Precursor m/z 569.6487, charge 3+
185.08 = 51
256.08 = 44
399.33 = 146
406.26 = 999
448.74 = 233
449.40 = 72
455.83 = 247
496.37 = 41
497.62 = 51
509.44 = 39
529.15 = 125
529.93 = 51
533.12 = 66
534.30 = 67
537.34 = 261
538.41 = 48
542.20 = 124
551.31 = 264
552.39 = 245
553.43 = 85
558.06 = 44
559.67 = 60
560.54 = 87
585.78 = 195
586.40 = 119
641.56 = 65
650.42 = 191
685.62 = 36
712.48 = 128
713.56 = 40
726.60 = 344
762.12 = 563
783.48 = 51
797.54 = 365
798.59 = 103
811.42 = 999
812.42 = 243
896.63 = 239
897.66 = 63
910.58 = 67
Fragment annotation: 185.08 = b2, 256.08 = b3, 399.33 = b8²⁺, 406.26 = b5-H2O or y7²⁺, 448.74 = b9²⁺, 455.83 = y8²⁺, 496.37 = y4, 497.62 = b10²⁺, 509.44 = a6, 529.15 = y9²⁺, 533.12 = b11²⁺, 537.34 = b6, 538.41 = b6 iso1, 585.78 = y10²⁺, 650.42 = b7, 685.62 = b14²⁺, 726.60 = y13²⁺, 762.12 = y14²⁺, 797.54 = b8, 798.59 = b8 iso1, 811.42 = y7, 812.42 = y7 iso1, 896.63 = b9, 897.66 = b9 iso1, 910.58 = y8
Likeliest peptide: AIAPALLFVPAM(+15.99)SAYR, probability 90%
Formula: C80H127N19O20S
Explained intensity: 79%
Cleavages seen: 10 of 15
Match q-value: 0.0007
Precursor neutral mass: 1705.924 Da
Order not fixed by the main ion series: A1-I2, P4-L6, S13-A14, Y15-R16

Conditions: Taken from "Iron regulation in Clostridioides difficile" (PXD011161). The analysed material came from Clostridioides difficile 050-P50-2011. Cells lysed by sonication in urea/thiourea/CHAPS buffer, acetone precipitation, SDS-PAGE with lanes cut into 10 slices, in-gel trypsin digestion; nanoLC (self-packed C18, 80 min acetic acid/acetonitrile gradient) on an Orbitrap Elite. Sample details: material: cells (cytoplasmic proteome); genotype: wild type; treatment: high iron; dose: 15 µM iron; time: exponential growth phase; medium: Clostridium difficile minimal medium (CDMM). Digested with trypsin. Acquisition details: instrument LTQ Orbitrap Elite, fragmentation CID. Expect fragment mass errors of up to 0.5 m/z.